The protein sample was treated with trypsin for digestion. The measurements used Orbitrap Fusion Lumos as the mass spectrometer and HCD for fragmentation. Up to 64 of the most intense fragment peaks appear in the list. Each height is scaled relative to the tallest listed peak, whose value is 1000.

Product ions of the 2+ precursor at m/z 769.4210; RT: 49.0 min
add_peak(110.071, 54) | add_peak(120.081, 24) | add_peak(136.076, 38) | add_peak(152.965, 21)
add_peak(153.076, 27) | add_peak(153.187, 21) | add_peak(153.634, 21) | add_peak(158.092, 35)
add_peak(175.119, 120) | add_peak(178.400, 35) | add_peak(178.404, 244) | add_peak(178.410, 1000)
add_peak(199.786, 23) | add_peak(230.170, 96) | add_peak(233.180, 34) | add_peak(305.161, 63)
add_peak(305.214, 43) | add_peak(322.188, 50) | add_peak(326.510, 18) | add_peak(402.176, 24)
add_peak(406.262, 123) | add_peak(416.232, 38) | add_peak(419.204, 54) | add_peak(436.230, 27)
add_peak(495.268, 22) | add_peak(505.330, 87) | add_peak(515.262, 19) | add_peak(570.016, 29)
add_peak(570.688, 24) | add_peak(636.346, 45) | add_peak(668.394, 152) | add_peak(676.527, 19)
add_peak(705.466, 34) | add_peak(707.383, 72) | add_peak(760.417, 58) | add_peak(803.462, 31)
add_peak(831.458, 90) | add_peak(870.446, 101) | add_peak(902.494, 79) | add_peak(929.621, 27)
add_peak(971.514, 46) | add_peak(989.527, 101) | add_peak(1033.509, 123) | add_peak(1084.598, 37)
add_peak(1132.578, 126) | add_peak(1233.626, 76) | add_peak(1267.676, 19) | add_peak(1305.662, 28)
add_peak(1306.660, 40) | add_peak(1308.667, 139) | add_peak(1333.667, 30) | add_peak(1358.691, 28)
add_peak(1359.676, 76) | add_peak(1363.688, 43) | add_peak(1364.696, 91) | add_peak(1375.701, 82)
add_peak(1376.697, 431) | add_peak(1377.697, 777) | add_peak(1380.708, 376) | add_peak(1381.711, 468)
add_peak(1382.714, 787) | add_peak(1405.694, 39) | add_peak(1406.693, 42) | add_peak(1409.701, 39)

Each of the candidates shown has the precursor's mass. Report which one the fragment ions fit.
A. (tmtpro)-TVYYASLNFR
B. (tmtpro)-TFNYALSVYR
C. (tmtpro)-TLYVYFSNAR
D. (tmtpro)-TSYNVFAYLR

Chosen: A ((tmtpro)-TVYYASLNFR). Matched b and y ion counts: 14 for A, 4 for B, 3 for C and 3 for D.

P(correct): 99%
Ions assigned:
mz,ion
120.08,imm. F
136.08,imm. Y
158.09,y1-NH3
175.12,y1
305.16,y2-NH3
305.21,cleaved tag
322.19,y2
406.26,b1
419.20,y3-NH3
436.23,y3
505.33,b2
636.35,y5
668.39,b3
707.38,y6
760.42,parent-H2O^2
803.46,a4
831.46,b4
870.45,y7
902.49,b5
971.51,b6-H2O
989.53,b6
1033.51,y8
1084.60,b7-H2O
1132.58,y9